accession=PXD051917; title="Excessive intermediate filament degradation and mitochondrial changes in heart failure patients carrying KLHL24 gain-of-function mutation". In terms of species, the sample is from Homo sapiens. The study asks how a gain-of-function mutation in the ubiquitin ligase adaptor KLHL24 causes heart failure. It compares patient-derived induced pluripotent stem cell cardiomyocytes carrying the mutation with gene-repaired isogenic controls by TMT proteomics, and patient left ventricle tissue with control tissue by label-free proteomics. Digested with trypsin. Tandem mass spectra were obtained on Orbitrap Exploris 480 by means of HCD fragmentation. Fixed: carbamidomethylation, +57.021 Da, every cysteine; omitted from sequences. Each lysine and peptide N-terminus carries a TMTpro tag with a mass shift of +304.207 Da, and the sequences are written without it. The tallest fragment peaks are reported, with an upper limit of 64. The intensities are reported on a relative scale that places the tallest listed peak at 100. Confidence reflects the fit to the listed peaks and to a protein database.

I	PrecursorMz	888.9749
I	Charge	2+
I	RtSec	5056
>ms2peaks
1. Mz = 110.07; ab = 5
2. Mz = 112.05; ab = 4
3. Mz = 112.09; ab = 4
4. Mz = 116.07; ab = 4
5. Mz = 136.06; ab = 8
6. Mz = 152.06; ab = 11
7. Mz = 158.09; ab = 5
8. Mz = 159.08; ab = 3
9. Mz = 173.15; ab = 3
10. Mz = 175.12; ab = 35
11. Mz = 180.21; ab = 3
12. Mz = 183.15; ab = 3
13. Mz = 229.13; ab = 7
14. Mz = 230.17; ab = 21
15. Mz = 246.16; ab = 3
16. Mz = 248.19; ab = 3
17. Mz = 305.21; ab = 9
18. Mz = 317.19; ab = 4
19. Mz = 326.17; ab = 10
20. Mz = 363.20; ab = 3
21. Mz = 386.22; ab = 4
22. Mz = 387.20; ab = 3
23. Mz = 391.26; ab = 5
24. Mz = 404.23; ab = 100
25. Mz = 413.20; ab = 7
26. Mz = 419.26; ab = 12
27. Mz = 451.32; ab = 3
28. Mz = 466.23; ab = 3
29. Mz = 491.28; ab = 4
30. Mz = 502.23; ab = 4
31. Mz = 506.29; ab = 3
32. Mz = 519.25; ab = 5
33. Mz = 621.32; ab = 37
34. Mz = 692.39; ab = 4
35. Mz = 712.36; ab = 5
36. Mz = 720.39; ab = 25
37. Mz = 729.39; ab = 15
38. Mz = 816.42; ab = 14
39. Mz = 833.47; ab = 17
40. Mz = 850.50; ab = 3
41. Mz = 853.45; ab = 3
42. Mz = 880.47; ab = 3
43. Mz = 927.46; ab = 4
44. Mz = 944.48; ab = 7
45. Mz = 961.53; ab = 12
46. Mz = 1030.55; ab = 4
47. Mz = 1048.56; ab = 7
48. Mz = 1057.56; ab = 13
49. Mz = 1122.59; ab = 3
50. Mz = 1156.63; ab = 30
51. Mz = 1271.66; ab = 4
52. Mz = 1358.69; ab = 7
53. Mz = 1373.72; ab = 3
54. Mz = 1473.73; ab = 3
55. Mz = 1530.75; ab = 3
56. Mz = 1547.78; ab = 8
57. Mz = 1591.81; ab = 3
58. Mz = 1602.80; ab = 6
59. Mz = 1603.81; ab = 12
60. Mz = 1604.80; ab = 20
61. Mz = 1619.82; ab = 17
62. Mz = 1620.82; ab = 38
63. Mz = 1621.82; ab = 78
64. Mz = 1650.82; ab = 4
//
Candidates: {"NSDVLQSPLDSAAR": "confident"}
PTMs: only the fixed ones | Calculated monoisotopic mass: 1775.9338 Da | Error: +0.8 ppm | Matched intensity: 61% | Bonds covered: 12 of 13 | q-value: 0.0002 | From protein: Procollagen galactosyltransferase 1 (COLGALT1, Q8NBJ5) | Taxon: Homo sapiens | Neutral mass: 1775.935 Da
Peak labels: 112.09 immonium R-NH3 | 158.09 y1-NH3 | 159.08 int. SA | 175.12 y1 | 229.13 y2-NH3 | 246.16 y2 | 305.21 intact tag | 317.19 y3 | 326.17 int. PLD | 386.22 y4-H2O | 387.20 y4-NH3 | 391.26 a1 | 404.23 y4 | 413.20 int. SPLD | 419.26 b1 | 502.23 y5-NH3 | 506.29 b2 | 519.25 y5 | 621.32 b3 | 692.39 a4 | 712.36 y7-NH3 | 720.39 b4 | 729.39 y7 | 816.42 y8 | 833.47 b5 | 880.47 parent-NH3++ | 927.46 y9-NH3 | 944.48 y9 | 961.53 b6 | 1030.55 b7-H2O | 1048.56 b7 | 1057.56 y10 | 1156.63 y11 | 1271.66 y12 | 1358.69 y13 | 1373.72 b10